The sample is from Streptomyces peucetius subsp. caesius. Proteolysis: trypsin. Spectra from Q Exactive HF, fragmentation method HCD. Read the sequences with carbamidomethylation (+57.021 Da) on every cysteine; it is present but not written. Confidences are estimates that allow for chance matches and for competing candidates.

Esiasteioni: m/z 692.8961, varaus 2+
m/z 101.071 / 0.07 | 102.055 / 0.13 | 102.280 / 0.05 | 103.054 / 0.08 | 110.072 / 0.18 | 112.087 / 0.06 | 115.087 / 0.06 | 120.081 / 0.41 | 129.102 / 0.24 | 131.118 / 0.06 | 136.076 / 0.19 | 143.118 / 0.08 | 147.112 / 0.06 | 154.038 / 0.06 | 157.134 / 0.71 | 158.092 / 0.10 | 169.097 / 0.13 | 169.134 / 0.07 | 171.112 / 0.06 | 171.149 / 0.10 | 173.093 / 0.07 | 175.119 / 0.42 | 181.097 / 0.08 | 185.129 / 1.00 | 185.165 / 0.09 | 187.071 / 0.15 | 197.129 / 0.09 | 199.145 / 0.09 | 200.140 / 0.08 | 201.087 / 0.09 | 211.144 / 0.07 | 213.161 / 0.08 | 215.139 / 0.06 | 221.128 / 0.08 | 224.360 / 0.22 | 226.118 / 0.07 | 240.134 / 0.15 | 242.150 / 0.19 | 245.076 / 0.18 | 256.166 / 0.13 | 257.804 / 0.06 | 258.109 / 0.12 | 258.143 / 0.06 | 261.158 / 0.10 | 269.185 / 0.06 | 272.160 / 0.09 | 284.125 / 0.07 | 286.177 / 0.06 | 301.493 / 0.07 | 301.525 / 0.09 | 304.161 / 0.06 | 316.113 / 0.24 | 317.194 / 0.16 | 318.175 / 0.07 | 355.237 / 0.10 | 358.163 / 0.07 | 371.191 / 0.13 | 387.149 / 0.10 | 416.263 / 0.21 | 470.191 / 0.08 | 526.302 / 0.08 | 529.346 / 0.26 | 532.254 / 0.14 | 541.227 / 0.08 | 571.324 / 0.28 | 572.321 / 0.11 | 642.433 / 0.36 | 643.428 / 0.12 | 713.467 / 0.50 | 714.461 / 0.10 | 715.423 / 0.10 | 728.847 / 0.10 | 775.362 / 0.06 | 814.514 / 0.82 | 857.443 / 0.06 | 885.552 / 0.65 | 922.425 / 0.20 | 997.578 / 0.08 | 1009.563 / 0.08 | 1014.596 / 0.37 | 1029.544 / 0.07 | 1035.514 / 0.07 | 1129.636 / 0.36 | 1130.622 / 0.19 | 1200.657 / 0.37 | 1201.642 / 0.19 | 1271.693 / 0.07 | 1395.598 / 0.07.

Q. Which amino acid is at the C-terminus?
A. Arginine (R).

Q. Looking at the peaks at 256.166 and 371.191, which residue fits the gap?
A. For a gap of 115.025, the match is aspartate (D), with residue mass 115.027.

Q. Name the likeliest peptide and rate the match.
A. LAADEATALLVAAR
ID confidence: almost certain

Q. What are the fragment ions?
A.
- y1 +R, 175.119
- y3 +AA, 317.194
- y4 +V, 416.263
- y5 +L, 529.346
- y6 +L, 642.433
- y7 +A, 713.467
- y8 +T, 814.514
- y9 +A, 885.552
- y10 +E, 1014.596
- y12 +AD, 1200.657
- y13 +A, 1271.693
- b2 +LA, 185.129
- b3 +A, 256.166
- b4 +D, 371.191
- y1-NH3, 158.092
- y10-NH3, 997.578
- a2, 157.134
- internal VA-CO, 143.118
- internal VA, 171.112
- internal AT, 173.093
- internal LV-CO, 185.165
- internal AD, 187.071
- internal EA, 201.087
- internal LV, 213.161
- internal VAA, 242.150
- internal DE, 245.076
- internal AAD, 258.109
- internal TAL, 286.177
- internal ADE, 316.113
- internal LVAA, 355.237
- internal AADE, 387.149
- Imm-E, 102.055
- Imm-R-NH3, 112.087

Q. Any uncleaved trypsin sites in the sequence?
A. None were missed.

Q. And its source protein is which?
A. WYL domain-containing protein (OGH68_06835, A0ABY6I2K8), residues 88 to 101.

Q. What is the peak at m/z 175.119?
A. The signal at m/z 175.119 is annotated y1: the last residue (R), charge 1+.

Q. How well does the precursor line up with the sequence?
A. Expected m/z 692.8934; deviation +3.9 ppm.